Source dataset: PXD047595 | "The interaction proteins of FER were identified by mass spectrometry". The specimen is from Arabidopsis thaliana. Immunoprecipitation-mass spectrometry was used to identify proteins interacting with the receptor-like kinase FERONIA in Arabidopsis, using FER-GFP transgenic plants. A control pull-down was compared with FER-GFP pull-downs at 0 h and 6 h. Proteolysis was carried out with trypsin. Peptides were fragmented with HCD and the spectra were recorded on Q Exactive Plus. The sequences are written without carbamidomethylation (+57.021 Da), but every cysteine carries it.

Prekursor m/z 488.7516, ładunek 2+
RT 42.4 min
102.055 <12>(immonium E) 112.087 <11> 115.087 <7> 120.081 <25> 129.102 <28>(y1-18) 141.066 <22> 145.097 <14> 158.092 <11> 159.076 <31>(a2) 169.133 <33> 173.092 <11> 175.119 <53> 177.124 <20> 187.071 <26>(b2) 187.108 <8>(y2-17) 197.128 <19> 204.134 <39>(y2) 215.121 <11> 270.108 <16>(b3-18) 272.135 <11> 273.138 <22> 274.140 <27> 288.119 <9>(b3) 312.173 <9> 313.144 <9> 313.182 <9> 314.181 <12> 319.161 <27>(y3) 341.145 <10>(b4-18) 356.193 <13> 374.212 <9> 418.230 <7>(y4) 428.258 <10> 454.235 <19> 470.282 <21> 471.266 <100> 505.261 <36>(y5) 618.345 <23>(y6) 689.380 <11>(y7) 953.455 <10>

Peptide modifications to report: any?
No.

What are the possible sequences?
GETAISVDGK [very strong, 99%]

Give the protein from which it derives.
Glyceraldehyde-3-phosphate dehydrogenase GAPA1, chloroplastic (GAPA1, P25856), residues 123 to 132 (not unique: other genes encoding it, 1).

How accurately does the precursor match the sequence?
A theoretical m/z of 488.7509 puts the error at +1.4 ppm.

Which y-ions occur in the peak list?
y2, y3, y4, y5, y6 and y7.